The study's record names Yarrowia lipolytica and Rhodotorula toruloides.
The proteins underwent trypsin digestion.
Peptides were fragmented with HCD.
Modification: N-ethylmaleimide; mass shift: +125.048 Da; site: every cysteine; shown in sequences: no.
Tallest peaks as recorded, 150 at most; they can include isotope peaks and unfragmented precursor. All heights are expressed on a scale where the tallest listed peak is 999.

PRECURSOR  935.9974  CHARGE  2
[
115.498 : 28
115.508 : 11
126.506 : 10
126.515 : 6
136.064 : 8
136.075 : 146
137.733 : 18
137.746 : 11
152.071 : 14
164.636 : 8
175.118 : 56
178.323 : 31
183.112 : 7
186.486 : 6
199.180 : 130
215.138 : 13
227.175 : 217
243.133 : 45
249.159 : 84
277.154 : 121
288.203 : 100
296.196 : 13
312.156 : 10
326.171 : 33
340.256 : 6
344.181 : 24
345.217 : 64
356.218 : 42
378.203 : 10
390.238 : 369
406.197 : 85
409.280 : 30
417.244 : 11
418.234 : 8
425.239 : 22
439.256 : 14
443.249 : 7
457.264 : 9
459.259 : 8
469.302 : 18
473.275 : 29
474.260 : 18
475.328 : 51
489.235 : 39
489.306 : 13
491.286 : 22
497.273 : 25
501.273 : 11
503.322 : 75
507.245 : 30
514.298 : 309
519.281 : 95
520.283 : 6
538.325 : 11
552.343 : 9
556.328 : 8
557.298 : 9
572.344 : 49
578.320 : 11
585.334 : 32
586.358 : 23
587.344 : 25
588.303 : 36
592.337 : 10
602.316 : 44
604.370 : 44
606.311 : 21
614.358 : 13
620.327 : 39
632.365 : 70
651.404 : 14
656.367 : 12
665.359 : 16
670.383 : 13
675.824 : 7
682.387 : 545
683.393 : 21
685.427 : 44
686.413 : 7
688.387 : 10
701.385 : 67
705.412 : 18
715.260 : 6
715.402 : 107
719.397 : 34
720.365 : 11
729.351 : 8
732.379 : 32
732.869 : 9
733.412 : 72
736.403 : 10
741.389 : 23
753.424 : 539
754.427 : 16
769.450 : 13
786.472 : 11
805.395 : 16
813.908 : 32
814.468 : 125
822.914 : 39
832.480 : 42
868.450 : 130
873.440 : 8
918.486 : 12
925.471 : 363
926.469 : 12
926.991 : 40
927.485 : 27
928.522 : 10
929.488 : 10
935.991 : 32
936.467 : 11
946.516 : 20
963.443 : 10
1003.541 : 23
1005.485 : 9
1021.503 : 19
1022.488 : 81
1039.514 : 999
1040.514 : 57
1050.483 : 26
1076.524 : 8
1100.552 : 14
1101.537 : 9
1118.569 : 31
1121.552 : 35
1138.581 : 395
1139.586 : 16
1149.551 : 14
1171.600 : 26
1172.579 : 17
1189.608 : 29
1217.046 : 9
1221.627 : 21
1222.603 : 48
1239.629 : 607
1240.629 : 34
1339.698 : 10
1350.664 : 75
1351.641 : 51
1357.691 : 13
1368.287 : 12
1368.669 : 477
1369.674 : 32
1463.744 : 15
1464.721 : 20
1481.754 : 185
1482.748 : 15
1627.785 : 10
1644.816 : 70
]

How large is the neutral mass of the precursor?
The value is 1869.980 Da, the product of (m/z − 1.00728) and 2.

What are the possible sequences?
LLYLETVNGDAPAPELR, 99%

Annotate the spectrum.
y1 (175.118), y2 (288.203), y3 (417.244), y4 (514.298), y5 (585.334), y6 (682.387), y7 (753.424), y8 (868.450), y9 (925.471), y10 (1039.514), y11 (1138.581), y12 (1239.629), y13 (1368.669), y14 (1481.754), y14²⁺ (741.389), y15 (1644.816), y15²⁺ (822.914), b2 (227.175), b3 (390.238), b4 (503.322), b5 (632.365), b6 (733.412), b7 (832.480), b8 (946.516), b9 (1003.541), b10 (1118.569), b11 (1189.608), b13 (1357.691), y4-NH3 (497.273), y6-NH3 (665.359), y7-NH3 (736.403), y10-H2O (1021.503), y10-NH3 (1022.488), y11-NH3 (1121.552), y12-H2O (1221.627), y12-NH3 (1222.603), y13-H2O (1350.664), y13-NH3 (1351.641), y14-H2O (1463.744), y14-NH3 (1464.721), y14-H2O²⁺ (732.379), y14-NH3²⁺ (732.869), y15-NH3 (1627.785), y15-H2O²⁺ (813.908), b5-H2O (614.358), b6-H2O (715.402), b7-H2O (814.468), b8-NH3 (929.488), b10-H2O (1100.552), b10-NH3 (1101.537), b11-H2O (1171.600), b11-NH3 (1172.579), b13-H2O (1339.698), a2 (199.180), a4 (475.328), a5 (604.370), a6 (705.412), p-H2O²⁺ (926.991), p²⁺ (935.991), int(LE-CO) (215.138), int(LE) (243.133), int(LY-CO) (249.159), int(LY) (277.154), int(LET-H2O) (326.171), int(LET) (344.181), int(YLE) (406.197), int(LETV) (443.249), int(YLET) (507.245), int(LYLE) (519.281), Y immonium (136.075), int(LYLE)+i (520.283), y6+i (683.393), y7+i (754.427), y9+i (926.469), y10+i (1040.514), y11+i (1139.586), y12+i (1240.629), y13+i (1369.674), y14+i (1482.748)

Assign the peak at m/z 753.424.
The ion at m/z 753.424 is y7, corresponding to the last 7 residues (APAPELR), charge 1+.

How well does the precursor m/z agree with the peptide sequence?
Theory gives m/z 935.9991; the error is then -1.8 ppm.